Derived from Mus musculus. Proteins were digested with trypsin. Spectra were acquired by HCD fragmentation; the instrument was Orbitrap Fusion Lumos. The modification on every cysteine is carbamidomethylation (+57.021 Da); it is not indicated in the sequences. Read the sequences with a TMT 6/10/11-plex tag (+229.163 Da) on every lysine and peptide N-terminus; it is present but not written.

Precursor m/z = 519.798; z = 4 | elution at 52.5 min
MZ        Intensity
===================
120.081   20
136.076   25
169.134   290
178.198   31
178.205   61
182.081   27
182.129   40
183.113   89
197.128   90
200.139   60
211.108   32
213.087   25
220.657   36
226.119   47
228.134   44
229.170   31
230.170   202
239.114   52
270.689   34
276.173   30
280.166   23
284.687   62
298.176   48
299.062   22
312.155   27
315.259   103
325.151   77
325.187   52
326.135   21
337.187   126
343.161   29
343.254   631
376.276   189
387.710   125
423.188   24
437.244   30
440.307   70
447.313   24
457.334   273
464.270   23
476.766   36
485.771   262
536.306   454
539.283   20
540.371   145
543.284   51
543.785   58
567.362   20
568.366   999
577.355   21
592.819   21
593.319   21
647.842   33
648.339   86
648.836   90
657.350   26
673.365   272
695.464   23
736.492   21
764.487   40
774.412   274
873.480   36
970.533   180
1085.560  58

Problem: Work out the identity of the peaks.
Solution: 568.37 [b3]; 343.25 [b1]; 536.31 [y2]; 169.13 [internal PV-CO]; 774.41 [y4]; 673.37 [y3]; 485.77 [y6^2+]; 230.17 [tag ion]; 376.28 [y1]; 970.53 [y6]; 540.37 [a3]; 337.19 [y3^2+]; 387.71 [y4^2+]; 315.26 [a1]; 648.84 [y9-NH3^2+ iso1]; 197.13 [internal PV]; 648.34 [y9-NH3^2+]; 440.31 [b2]; 200.14 [internal VQ-CO]; 1085.56 [y7]; 543.79 [y7^2+ iso1]; 325.19 [internal QPV]; 239.11 [internal TH]; 543.28 [y7^2+]; 298.18 [internal PVT]; 226.12 [internal PQ]; 228.13 [internal VQ]; 764.49 [b5]; 873.48 [y5]; 476.77 [y6-H2O^2+]; 647.84 [y9-H2O^2+]; 437.24 [y5^2+]; 343.16 [internal QVD]; 312.16 [internal VDP]; 213.09 [internal DP]; 280.17 [internal PVT-H2O]; 593.32 [y8^2+ iso1]; 736.49 [a5]; 592.82 [y8^2+]; 539.28 [internal PVQVD]

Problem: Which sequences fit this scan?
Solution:
- LPQPVQVDPVTHCK | 0.99